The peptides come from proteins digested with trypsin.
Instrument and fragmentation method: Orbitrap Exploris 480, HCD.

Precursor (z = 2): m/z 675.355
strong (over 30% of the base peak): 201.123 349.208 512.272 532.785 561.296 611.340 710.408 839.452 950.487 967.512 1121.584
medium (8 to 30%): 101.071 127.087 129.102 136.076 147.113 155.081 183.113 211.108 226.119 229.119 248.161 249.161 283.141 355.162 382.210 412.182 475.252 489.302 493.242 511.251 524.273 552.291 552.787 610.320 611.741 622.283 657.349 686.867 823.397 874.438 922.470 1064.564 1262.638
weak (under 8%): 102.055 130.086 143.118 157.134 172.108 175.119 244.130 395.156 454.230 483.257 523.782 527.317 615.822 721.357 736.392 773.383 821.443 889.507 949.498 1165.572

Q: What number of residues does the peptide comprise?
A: Peptide length = 12 residues.

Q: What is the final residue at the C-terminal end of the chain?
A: Lysine, symbol K.

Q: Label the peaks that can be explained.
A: 147.113 = y1 | 248.161 = y2 | 349.208 = y3 | 512.272 = y4 | 611.340 = y5 | 710.408 = y6 | 839.452 = y7 | 967.512 = y8 | 1064.564 = y9 | 532.785 = y9 2+ | 1121.584 = y10 | 561.296 = y10 2+ | 229.119 = b2 | 511.251 = b5 | 129.102 = y1-H2O | 130.086 = y1-NH3 | 821.443 = y7-H2O | 949.498 = y8-H2O | 950.487 = y8-NH3 | 475.252 = y8-H2O 2+ | 523.782 = y9-H2O 2+ | 524.273 = y9-NH3 2+ | 552.291 = y10-H2O 2+ | 552.787 = y10-NH3 2+ | 211.108 = b2-H2O | 493.242 = b5-H2O | 622.283 = b6-H2O | 721.357 = b7-H2O | 102.055 = a1 | 201.123 = a2 | 483.257 = a5 | 127.087 = int. GP-CO | 155.081 = int. GP | 226.119 = int. PQ | 283.141 = int. GPQ | 355.162 = int. PQE | 382.210 = int. VGPQ | 412.182 = int. GPQE | 454.230 = int. PQEV | 101.071 = Q immonium | 136.076 = Y immonium

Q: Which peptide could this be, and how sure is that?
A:
1. EVGPQEVVYTTK	99%

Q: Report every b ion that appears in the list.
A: b2 and b5.

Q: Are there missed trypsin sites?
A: None present.

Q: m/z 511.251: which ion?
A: m/z 511.251: b5, the first 5 residues (EVGPQ), charge 1+.

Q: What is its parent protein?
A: Uncharacterized protein (Celly_0893, F0RDH7, Cellulophaga lytica), residues 60 to 71.